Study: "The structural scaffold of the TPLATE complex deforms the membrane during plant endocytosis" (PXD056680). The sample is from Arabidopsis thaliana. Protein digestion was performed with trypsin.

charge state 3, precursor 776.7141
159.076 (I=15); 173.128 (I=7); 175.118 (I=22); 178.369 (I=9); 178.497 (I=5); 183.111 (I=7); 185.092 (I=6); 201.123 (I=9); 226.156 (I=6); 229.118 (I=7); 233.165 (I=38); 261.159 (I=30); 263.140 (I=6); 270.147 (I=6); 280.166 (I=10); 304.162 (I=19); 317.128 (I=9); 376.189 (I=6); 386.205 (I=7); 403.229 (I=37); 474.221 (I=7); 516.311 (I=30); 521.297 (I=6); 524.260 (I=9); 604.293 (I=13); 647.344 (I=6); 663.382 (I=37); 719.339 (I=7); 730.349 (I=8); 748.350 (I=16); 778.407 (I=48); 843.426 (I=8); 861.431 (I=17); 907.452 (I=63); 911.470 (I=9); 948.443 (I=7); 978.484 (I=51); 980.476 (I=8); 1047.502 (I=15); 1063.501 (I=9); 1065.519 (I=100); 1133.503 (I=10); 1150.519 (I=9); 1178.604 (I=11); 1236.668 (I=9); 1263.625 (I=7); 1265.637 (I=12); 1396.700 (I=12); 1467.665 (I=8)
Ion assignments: internal SA (159.076), internal IS-CO (173.128), y1 (175.118), internal IS-H2O (183.111), internal IS (201.123), internal VE (229.118), a2 (233.165), b2 (261.159), y2 (304.162), internal DFI (376.189), y3-NH3 (386.205), y3 (403.229), y4 (516.311), y9-H2O++ (524.260), b5 (604.293), y5 (663.382), b7 (748.350), y6 (778.407), b8-H2O (843.426), b8 (861.431), y7 (907.452), y8 (978.484), y9-H2O (1047.502), b10 (1063.501), y9 (1065.519), b11 (1150.519), y10 (1178.604), y11 (1265.637)
Sequence: LFVDESGISDSLSAEDFIVER
Match confidence: near certain
Not ruled out: none
Modified residues: none
Formula: C102H158N24O38
Bond coverage: 15 of 20
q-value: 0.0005
Residues whose order the peaks leave open: L1-F2, V3-E5, S6-G7, S9-D10